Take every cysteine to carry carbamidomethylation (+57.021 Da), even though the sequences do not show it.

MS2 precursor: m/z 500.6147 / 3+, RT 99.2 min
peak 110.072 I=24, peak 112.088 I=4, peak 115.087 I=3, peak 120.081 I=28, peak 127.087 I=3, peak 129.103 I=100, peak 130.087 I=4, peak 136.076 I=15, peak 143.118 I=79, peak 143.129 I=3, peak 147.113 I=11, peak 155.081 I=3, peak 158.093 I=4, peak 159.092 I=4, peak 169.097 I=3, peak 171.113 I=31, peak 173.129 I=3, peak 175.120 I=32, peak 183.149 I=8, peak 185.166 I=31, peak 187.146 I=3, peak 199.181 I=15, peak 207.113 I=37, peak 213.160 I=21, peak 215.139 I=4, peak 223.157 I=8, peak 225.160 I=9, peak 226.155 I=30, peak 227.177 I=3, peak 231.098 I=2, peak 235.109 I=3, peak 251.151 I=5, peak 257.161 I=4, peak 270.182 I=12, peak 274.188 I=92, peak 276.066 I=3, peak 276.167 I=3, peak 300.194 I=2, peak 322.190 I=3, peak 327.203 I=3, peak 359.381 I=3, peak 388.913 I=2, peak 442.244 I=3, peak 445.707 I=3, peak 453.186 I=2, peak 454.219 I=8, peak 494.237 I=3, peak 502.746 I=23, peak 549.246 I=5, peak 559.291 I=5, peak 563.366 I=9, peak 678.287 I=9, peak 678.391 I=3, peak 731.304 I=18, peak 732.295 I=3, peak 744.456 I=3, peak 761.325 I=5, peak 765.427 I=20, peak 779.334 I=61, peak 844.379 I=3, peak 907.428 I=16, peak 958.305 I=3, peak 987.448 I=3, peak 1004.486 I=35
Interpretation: GLVLLPKTECDVR (0.99)
Calculated monoisotopic mass: 1498.8177 Da
Precursor mass error: +3.0 ppm
Intensity explained: 62%
Cleavages seen: 10 of 12
Measured neutral mass: 1498.822 Da
Fragment ions: 112.088 is imm. R-17, 143.118 is a2, 158.093 is y1-17, 171.113 is b2, 175.120 is y1, 185.166 is int. LV-28, 199.181 is int. LL-28, 213.160 is int. LV, 226.155 is int. PK, 227.177 is int. LL, 231.098 is int. TE, 257.161 is y2-17, 270.182 is b3, 274.188 is y2, 276.066 is int. CD, 327.203 is int. PKT, 445.707 is y7-17(2+), 454.219 is y7(2+), 494.237 is y8-17(2+), 502.746 is y8(2+), 549.246 is y4, 559.291 is y9(2+), 678.287 is y5, 731.304 is int. PKTECD, 761.325 is y6-18, 779.334 is y6, 907.428 is y7, 987.448 is y8-17, 1004.486 is y8

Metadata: Biological source: Homo sapiens. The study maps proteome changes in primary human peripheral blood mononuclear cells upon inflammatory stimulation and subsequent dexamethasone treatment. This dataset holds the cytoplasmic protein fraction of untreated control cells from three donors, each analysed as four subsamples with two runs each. Sample conditions: material: peripheral blood mononuclear cells; treatment: untreated control; extract: cytoplasmic proteins; method: LC-MS/MS, Q Exactive. The protease used was trypsin. For these spectra the fragmentation method was HCD.